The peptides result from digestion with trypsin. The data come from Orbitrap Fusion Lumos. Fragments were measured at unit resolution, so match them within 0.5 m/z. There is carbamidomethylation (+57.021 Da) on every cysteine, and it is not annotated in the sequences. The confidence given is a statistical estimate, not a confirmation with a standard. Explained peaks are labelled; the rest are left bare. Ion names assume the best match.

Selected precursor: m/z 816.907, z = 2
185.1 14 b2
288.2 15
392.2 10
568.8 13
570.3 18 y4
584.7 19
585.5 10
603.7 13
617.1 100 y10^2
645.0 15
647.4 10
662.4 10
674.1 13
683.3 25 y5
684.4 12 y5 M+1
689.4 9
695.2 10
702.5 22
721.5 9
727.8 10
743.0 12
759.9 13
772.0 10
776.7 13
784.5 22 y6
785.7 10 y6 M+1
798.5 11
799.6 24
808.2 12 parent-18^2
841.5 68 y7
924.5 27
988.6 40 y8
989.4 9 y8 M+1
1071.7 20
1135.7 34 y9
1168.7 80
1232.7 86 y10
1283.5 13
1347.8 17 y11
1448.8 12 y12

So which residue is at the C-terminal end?
It is arginine (R).

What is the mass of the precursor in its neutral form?
That works out to 1631.799 Da: (m/z − 1.00728) × 2.

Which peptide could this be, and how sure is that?
IATDPFM[Oxidation]GTLTFFR [99%]

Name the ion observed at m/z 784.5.
Assignment for m/z 784.5: y6, i.e. the last 6 residues (TLTFFR), charge 1+.